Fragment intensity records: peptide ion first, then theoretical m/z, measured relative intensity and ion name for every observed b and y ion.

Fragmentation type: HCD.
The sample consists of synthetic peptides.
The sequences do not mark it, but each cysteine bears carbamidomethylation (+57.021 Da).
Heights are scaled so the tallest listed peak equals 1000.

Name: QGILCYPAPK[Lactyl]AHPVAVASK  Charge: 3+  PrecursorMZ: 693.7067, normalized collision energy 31
147.113:272 <y1>
186.087:446 <b2>
234.145:201 <y2>
299.171:688 <b3>
305.182:201 <y3>
336.208:21 <y7^2>
404.250:51 <y4>
412.255:182 <b4>
475.287:63 <y5>
540.314:38 <y10^2>
574.356:11 <y6>
588.840:1000 <y11^2>
600.808:10 <b10^2>
624.359:146 <y12^2>
671.409:325 <y7>
672.885:639 <y13^2>
754.417:336 <y14^2>
808.468:117 <y8>
879.505:223 <y9>
967.004:2 <b18^2>
1000.492:6 <b9>
1079.621:53 <y10>
1176.674:325 <y11>
1247.711:42 <y12>
1344.763:175 <y13>
1507.827:2 <y14>
1604.825:4 <b14>

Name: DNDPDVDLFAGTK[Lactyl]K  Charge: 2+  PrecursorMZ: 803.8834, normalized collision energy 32
147.113:634 <y1>
230.077:906 <b2>
345.104:353 <b3>
347.229:454 <y2>
448.277:103 <y3>
505.298:712 <y4>
557.184:28 <b5>
576.335:717 <y5>
631.835:305 <y11^2>
656.252:249 <b6>
689.348:124 <y12^2>
723.404:604 <y6>
771.279:94 <b7>
836.488:497 <y7>
884.363:16 <b8>
951.515:1000 <y8>
1050.583:196 <y9>
1165.610:282 <y10>
1262.663:943 <y11>
1377.690:56 <y12>

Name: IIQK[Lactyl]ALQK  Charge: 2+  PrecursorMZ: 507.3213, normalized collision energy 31
147.113:284 <y1>
227.175:378 <b2>
230.150:13 <y4^2>
275.171:140 <y2>
278.179:3 <b4^2>
313.697:2 <b5^2>
330.208:7 <y5^2>
355.234:84 <b3>
388.255:176 <y3>
394.237:191 <y6^2>
450.779:103 <y7^2>
459.293:261 <y4>
555.350:33 <b4>
626.387:72 <b5>
659.409:531 <y5>
787.467:1000 <y6>
900.551:272 <y7>

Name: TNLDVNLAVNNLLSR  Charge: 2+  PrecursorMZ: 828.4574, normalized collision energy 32
175.119:350 <y1>
216.098:1000 <b2>
262.151:242 <y2>
329.182:98 <b3>
444.209:418 <b4>
543.277:41 <b5>
602.362:48 <y5>
657.320:91 <b6>
716.405:321 <y6>
770.404:74 <b7>
815.473:231 <y7>
886.510:875 <y8>
999.595:316 <y9>
1113.637:722 <y10>
1212.706:214 <y11>
1327.733:333 <y12>
1440.817:46 <y13>

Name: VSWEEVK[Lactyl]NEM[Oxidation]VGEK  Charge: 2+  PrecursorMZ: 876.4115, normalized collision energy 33
147.113:232 <y1>
187.108:96 <b2>
276.155:33 <y2>
333.177:554 <y3>
373.187:67 <b3>
432.245:288 <y4>
502.230:112 <b4>
511.745:38 <y8^2>
561.279:51 <y9^2>
579.281:207 <y5>
631.272:234 <b5>
690.322:141 <y11^2>
708.323:235 <y6>
730.341:51 <b6>
783.361:37 <y12^2>
822.366:707 <y7>
1022.482:1000 <y8>
1121.551:482 <y9>
1250.593:522 <y10>
1379.636:333 <y11>
1565.715:62 <y12>
1652.747:41 <y13>

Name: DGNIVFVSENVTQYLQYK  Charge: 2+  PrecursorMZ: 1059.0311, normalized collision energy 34
147.113:129 <y1>
173.056:86 <b2>
287.099:1000 <b3>
310.176:126 <y2>
400.183:402 <b4>
438.235:144 <y3>
499.251:93 <b5>
551.319:186 <y4>
646.320:85 <b6>
714.382:153 <y5>
842.441:85 <y6>
943.488:206 <y7>
1156.600:134 <y9>
1285.642:65 <y10>
1372.674:193 <y11>
1471.743:140 <y12>
1618.811:225 <y13>
1717.880:65 <y14>